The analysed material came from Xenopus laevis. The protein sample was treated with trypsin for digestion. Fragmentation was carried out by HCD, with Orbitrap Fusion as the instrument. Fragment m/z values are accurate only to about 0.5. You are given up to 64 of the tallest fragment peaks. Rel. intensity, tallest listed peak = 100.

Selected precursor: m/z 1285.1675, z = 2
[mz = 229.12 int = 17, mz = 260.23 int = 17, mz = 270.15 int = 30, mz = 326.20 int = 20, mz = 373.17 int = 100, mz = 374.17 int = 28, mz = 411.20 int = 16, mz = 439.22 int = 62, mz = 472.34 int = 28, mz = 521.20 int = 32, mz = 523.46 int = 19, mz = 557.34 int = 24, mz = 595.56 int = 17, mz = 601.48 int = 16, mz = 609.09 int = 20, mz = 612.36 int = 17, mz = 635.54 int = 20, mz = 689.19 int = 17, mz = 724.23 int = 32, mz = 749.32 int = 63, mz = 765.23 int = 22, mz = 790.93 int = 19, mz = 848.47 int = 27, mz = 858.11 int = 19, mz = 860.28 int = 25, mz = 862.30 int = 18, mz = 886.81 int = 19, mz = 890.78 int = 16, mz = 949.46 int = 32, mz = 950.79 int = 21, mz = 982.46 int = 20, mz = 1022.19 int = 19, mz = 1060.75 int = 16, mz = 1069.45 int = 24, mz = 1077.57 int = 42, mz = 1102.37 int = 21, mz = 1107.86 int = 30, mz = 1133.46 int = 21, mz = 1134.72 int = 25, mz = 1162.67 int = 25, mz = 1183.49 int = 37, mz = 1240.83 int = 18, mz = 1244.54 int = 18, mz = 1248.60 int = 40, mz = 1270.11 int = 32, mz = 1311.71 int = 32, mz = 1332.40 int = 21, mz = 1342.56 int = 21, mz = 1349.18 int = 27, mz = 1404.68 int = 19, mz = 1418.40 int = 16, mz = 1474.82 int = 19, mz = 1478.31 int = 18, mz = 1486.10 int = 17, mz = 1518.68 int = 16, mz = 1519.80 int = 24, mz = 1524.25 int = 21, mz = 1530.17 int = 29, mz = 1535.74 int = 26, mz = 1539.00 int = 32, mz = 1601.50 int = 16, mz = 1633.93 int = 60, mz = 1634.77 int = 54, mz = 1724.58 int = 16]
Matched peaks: 373.17 = y3+, 749.32 = y6+, 1633.93 = y15+, 1634.77 = y15+ isotope, 1077.57 = y9+, 724.23 = b7+, 949.46 = y8+, 270.15 = b3+, 374.17 = y3+ isotope, 472.34 = y4+, 848.47 = y7+, 1474.82 = b15-H2O+, 1404.68 = y13+, 1518.68 = y14+
Peptide: GIVEPVEIVDNGNGVQTVNYVPTR
Estimated confidence: very strong, 99%
Other candidates: -
Theoretical neutral mass: 2568.3184 Da
Precursor error: +0.8 ppm
Share of listed intensity explained: 33%
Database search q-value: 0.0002
Measured neutral mass: 2568.320 Da
Order taken from the database: G1-V3, E4-E7, I8-V9, G12-V15, N19-Y20, P22-R24